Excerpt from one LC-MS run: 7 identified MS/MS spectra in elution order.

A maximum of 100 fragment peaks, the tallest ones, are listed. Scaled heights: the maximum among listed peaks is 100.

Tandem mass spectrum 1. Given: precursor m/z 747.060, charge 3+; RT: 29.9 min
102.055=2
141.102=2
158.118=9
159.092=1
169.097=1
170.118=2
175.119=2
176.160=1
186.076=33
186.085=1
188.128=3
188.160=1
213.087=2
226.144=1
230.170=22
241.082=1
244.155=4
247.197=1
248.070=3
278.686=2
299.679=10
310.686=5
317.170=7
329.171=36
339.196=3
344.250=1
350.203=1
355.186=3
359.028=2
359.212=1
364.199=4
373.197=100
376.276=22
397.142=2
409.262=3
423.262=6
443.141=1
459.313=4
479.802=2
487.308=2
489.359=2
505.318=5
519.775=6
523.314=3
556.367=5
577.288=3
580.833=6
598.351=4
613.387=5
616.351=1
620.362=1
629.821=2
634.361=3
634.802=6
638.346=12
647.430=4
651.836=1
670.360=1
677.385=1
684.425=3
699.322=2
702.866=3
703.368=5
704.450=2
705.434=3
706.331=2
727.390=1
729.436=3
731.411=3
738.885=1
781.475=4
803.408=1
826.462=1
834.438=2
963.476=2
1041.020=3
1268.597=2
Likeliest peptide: [TMT6plex]-EK[TMT6plex]EISDDEAEEEK[TMT6plex] isolated at M+1 (firm)
Fragment assignments:
376.276: y1 +K[TMT6plex]
505.318: y2 +E
634.361: y3 +E
834.438: y5 +AE
963.476: y6 +E
359.212: b1 +[TMT6plex]-E
423.262: b3^2 +K[TMT6plex]E
479.802: b4^2 +I
523.314: b5^2 +S
580.833: b6^2 +D
638.346: b7^2 +D
702.866: b8^2 +E
487.308: y2-18
244.155: y2-18^2
616.351: y3-18
373.197: y4-18^2
102.055: immonium E
230.170: intact tag
703.368: b8^2 iso1

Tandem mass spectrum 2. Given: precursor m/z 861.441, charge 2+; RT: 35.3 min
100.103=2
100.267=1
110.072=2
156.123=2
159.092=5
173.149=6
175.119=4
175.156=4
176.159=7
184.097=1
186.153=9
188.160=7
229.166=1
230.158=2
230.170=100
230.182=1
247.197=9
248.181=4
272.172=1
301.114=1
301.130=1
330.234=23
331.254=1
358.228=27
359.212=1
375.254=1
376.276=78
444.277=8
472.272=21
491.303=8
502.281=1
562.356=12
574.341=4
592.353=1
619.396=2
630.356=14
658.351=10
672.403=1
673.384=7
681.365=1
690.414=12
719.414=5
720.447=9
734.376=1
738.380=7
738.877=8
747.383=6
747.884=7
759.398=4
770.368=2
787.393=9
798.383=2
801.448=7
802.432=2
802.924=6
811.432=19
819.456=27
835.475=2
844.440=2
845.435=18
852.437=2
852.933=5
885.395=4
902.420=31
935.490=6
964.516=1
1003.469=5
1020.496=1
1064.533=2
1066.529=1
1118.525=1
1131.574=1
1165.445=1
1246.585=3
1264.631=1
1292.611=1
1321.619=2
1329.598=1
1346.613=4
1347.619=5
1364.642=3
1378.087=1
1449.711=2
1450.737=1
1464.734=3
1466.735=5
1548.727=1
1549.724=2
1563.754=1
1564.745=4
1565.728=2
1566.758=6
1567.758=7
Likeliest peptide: [TMT6plex]-QNWEDTK[Succinyl]DK[TMT6plex] (good)
Fragment assignments:
376.276: y1 +K[TMT6plex]
491.303: y2 +D
719.414: y3 +K[Succinyl]
935.490: y5 +DT
1064.533: y6 +E
1364.642: y8 +NW
358.228: b1 +[TMT6plex]-Q
472.272: b2 +N
658.351: b3 +W
787.393: b4 +E
902.420: b5 +D
1003.469: b6 +T
1346.613: b8 +K[Succinyl]D
1347.619: y8-17
770.368: b4-17
885.395: b5-17
330.234: a1
444.277: a2
630.356: a3
759.398: a4
852.437: prec-18^2
852.933: prec-17^2
301.130: NW internal
159.092: immonium W
230.170: intact tag

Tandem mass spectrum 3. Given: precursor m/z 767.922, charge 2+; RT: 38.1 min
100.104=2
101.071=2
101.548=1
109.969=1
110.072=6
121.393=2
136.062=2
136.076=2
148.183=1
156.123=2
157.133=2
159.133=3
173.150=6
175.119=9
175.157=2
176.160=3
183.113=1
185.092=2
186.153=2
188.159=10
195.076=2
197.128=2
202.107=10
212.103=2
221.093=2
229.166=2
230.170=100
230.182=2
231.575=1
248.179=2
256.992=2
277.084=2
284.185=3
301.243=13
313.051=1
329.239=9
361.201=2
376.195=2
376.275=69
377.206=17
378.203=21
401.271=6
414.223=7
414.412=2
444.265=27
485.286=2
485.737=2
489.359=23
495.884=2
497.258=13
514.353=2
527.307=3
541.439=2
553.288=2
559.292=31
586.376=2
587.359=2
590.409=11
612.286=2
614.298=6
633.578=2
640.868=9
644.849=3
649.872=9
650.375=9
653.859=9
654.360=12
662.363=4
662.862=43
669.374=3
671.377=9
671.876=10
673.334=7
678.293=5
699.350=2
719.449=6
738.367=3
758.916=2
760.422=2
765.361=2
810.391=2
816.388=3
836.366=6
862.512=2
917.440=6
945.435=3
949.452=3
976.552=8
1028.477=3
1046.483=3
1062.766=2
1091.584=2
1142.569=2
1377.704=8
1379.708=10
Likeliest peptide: [TMT6plex]-VDDNE[Methyl]ETIK[TMT6plex] (good)
Fragment assignments:
376.275: y1 +K[TMT6plex]
489.359: y2 +I
590.409: y3 +T
719.449: y4 +E
862.512: y5 +E[Methyl]
976.552: y6 +N
1091.584: y7 +D
329.239: b1 +[TMT6plex]-V
444.265: b2 +D
559.292: b3 +D
673.334: b4 +N
816.388: b5 +E[Methyl]
945.435: b6 +E
1046.483: b7 +T
1028.477: b7-18
301.243: a1
917.440: a6
758.916: prec-18^2
230.170: intact tag

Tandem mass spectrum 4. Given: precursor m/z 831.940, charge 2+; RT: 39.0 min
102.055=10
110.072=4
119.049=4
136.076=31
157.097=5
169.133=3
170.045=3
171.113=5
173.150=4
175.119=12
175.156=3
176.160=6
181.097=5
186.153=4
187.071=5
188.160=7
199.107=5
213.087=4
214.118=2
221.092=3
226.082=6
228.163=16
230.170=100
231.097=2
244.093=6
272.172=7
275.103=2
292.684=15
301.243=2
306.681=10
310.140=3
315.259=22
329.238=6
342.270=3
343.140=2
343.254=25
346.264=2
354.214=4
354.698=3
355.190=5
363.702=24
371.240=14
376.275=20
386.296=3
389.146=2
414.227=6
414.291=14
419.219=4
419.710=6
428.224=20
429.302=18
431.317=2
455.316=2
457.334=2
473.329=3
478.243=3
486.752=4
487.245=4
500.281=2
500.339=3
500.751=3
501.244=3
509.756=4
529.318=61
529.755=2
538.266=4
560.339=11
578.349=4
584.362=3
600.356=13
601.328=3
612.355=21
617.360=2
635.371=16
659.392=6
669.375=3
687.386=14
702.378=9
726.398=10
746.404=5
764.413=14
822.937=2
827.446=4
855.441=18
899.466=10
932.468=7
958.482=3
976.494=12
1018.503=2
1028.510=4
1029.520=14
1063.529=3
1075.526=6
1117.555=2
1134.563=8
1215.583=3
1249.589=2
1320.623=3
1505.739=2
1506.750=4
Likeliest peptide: [TMT6plex]-IADASPDEGW[Oxidation]K[TMT6plex] (good)
Fragment assignments:
376.275: y1 +K[TMT6plex]
578.349: y2 +W[Oxidation]
635.371: y3 +G
764.413: y4 +E
976.494: y6 +PD
1063.529: y7 +S
1134.563: y8 +A
1249.589: y9 +D
1320.623: y10 +A
343.254: b1 +[TMT6plex]-I
414.291: b2 +A
529.318: b3 +D
600.356: b4 +A
687.386: b5 +S
899.466: b7 +PD
1028.510: b8 +E
560.339: y2-18
617.360: y3-18
746.404: y4-18
958.482: y6-18
669.375: b5-18
315.259: a1
386.296: a2
659.392: a5
822.937: prec-18^2
389.146: EGW[Oxidation] internal
102.055: immonium E
230.170: intact tag

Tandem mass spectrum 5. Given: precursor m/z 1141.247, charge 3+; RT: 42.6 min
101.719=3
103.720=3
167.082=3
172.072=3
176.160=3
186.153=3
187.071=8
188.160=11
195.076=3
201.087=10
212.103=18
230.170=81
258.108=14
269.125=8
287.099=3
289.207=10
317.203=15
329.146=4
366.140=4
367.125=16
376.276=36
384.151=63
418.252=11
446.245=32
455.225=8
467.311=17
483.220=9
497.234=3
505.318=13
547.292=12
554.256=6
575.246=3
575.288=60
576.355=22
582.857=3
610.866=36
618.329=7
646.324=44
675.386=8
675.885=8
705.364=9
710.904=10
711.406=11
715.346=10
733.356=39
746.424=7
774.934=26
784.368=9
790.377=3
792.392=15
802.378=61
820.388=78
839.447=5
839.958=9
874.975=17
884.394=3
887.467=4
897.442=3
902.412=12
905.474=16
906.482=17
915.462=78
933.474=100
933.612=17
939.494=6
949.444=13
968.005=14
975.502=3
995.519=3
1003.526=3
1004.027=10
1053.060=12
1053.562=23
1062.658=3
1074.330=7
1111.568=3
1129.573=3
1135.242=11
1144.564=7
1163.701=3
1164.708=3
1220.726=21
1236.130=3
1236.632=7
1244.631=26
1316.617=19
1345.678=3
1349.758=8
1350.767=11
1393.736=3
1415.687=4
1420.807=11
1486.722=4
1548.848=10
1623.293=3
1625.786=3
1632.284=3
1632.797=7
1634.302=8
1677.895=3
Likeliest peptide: [TMT6plex]-SEEASSLPNGDVAGEAEGAAEGTEK[TMT6plex]AEK[TMT6plex] isolated at M+1 (firm)
Fragment assignments:
376.276: y1 +K[TMT6plex]
505.318: y2 +E
576.355: y3 +A
933.612: y4 +K[TMT6plex]
467.311: y4^2
1062.658: y5 +E
1163.701: y6 +T
1220.726: y7 +G
610.866: y7^2
1349.758: y8 +E
675.386: y8^2
1420.807: y9 +A
710.904: y9^2
746.424: y10^2 +A
1548.848: y11 +G
774.934: y11^2
1677.895: y12 +E
874.975: y13^2 +A
939.494: y14^2 +E
968.005: y15^2 +G
1003.526: y16^2 +A
1053.060: y17^2 +V
1244.631: y21^2
317.203: b1 +[TMT6plex]-S
446.245: b2 +E
575.288: b3 +E
646.324: b4 +A
733.356: b5 +S
820.388: b6 +S
933.474: b7 +L
1144.564: b9 +PN
1316.617: b11 +GD
1415.687: b12 +V
1486.722: b13 +A
1236.130: y21-17^2
715.346: b5-18
802.378: b6-18
915.462: b7-18
289.207: a1
418.252: a2
547.292: a3
618.329: a4
705.364: a5
792.392: a6
905.474: a7
1135.242: prec-17^3
172.072: NG internal
187.071: GE internal
201.087: EA internal
212.103: PN internal
258.108: AGE internal
269.125: PNG internal
287.099: NGD internal
329.146: AGEA internal
384.151: PNGD internal
483.220: PNGDV internal
554.256: PNGDVA internal
230.170: intact tag
675.885: y8^2 iso1
711.406: y9^2 iso1
906.482: a7 iso1
1004.027: y16^2 iso1
1053.562: y17^2 iso1
1164.708: y6 iso1
1236.632: y21-17^2 iso1
1350.767: y8 iso1

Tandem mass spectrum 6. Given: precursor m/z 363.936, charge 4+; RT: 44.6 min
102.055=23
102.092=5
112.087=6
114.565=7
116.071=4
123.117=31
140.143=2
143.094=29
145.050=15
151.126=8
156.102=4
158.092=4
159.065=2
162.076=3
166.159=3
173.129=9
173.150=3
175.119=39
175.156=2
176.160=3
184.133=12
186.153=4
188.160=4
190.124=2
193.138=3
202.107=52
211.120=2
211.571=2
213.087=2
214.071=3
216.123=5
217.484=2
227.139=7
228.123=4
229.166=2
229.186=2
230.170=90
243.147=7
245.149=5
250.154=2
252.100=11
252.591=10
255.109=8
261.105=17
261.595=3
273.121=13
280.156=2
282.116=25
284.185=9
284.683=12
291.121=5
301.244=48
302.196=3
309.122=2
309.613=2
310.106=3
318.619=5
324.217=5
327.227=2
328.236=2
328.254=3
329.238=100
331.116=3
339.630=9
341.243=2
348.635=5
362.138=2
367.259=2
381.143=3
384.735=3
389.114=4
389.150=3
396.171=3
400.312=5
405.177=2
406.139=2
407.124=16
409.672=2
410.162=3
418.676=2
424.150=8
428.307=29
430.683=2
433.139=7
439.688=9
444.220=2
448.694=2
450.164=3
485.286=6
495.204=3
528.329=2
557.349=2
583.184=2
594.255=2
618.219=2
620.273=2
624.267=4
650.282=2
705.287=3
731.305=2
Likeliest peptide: [TMT6plex]-VVESLDVGPDR plus a calcium ion in place of two protons (+37.947 Da), site not determined (good)
Fragment assignments:
175.119: y1 +R
291.121: y5^2
348.635: y6^2 +D
405.177: y7^2 +L
448.694: y8^2 +S
329.238: b1 +[TMT6plex]-V
428.307: b2 +V
557.349: b3 +E
158.092: y1-17
282.116: y5-18^2
339.630: y6-18^2
396.171: y7-18^2
439.688: y8-18^2
301.244: a1
400.312: a2
407.124: VGPD[Cation:Ca] internal
102.055: immonium E
112.087: immonium R-17
230.170: intact tag

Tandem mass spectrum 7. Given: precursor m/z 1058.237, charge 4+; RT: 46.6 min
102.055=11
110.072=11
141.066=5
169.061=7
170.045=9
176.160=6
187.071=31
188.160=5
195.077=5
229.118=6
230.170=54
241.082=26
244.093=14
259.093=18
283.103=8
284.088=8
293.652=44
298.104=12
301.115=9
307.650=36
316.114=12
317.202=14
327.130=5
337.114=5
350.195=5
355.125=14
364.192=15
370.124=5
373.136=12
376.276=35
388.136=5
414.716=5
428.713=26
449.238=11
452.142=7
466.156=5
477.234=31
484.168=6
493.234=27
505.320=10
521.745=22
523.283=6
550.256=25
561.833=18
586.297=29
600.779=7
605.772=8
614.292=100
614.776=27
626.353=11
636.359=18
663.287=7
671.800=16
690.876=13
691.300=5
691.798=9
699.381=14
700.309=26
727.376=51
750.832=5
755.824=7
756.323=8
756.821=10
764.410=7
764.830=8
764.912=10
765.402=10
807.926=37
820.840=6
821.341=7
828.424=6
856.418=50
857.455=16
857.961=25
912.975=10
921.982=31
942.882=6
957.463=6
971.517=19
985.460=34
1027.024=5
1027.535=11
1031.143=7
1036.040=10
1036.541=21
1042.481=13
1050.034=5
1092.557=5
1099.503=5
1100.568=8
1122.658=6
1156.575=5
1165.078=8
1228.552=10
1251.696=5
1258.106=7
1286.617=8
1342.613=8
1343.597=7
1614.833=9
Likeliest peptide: [TMT6plex]-SC[Carbamidomethyl]HLEEGGENGEEGGEEEEVEVSFEEK[TMT6plex]EMEK[TMT6plex] isolated at M+1 (firm)
Fragment assignments:
376.276: y1 +K[TMT6plex]
505.320: y2 +E
636.359: y3 +M
765.402: y4 +E
1122.658: y5 +K[TMT6plex]
561.833: y5^2
1251.696: y6 +E
626.353: y6^2
690.876: y7^2 +E
764.410: y8^2 +F
1614.833: y9 +S
807.926: y9^2
857.455: y10^2 +V
921.982: y11^2 +E
971.517: y12^2 +V
1036.040: y13^2 +E
1100.568: y14^2 +E
1165.078: y15^2 +E
1258.106: y17^2 +GE
1286.617: y18^2 +G
317.202: b1 +[TMT6plex]-S
477.234: b2 +C[Carbamidomethyl]
614.292: b3 +H
307.650: b3^2
727.376: b4 +L
364.192: b4^2
856.418: b5 +E
428.713: b5^2
985.460: b6 +E
493.234: b6^2
1042.481: b7 +G
521.745: b7^2
1099.503: b8 +G
550.256: b8^2
1228.552: b9 +E
614.776: b9^2
671.800: b10^2 +N
700.309: b11^2 +G
764.830: b12^2 +E
912.975: y11-18^2
1027.024: y13-18^2
1156.575: y15-17^2
605.772: b9-18^2
663.287: b10-17^2
691.300: b11-18^2
691.798: b11-17^2
755.824: b12-18^2
756.323: b12-17^2
820.840: b13-17^2
449.238: a2
586.297: a3
699.381: a4
828.424: a5
957.463: a6
169.061: EG-18 internal
187.071: EG internal
229.118: EV internal
241.082: EE-18 internal
244.093: EN internal
259.093: EE internal
283.103: GEN-18 internal
298.104: EEG-18 internal
301.115: GEN internal
316.114: EEG internal
370.124: EEE-18 internal
373.136: EEGG internal
388.136: EEE internal
102.055: immonium E
110.072: immonium H
230.170: intact tag
756.821: b12-17^2 iso1
764.912: y8^2 iso1
821.341: b13-17^2 iso1
857.961: y10^2 iso1
1036.541: y13^2 iso1

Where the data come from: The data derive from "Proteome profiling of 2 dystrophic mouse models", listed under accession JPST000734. The analysed material came from Mus musculus. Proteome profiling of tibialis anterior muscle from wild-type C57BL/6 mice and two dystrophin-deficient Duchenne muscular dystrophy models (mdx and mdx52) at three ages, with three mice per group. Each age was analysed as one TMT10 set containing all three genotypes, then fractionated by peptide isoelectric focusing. Experimental condition: strain: C57BL/6 background; material: tibialis anterior muscle; health: mixed: healthy and Duchenne muscular dystrophy models; time: 16 weeks of age; multiplexed genotypes: wild type, mdx, mdx52 (3 mice each); fraction: IEF fraction 17. The peptides result from digestion with trypsin. Fragment spectra were generated by HCD and measured on Q Exactive.